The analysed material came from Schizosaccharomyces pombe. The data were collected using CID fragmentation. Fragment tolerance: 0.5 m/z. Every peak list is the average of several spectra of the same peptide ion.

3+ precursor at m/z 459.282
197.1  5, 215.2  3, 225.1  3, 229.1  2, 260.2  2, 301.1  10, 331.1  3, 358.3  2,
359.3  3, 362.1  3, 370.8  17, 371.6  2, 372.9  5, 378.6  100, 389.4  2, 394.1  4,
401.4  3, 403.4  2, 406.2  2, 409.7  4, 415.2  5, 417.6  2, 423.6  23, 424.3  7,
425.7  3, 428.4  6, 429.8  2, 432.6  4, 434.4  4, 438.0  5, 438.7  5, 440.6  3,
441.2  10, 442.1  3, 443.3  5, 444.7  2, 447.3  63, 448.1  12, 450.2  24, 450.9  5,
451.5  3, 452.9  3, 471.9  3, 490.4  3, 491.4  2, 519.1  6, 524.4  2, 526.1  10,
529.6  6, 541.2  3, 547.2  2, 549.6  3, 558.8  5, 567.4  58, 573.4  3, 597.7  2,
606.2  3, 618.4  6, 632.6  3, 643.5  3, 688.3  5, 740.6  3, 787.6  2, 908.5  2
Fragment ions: 260.2 (y2 +IK); 359.3 (y3 +V); 643.5 (y6 +NGL); 740.6 (y7 +P); 370.8 (y7²⁺); 908.5 (y9 +PA); 567.4 (y11²⁺ +PK); 378.6 (y11³⁺); 225.1 (b2-H2O); 450.2 (b4-H2O); 215.2 (a2)
ID: EIPKPAPNGLVIK
Estimated probability: 0.99
Matched intensity: 43% | Protein match: Probable quinone oxidoreductase (zta1, O74489) | Taxon: Schizosaccharomyces pombe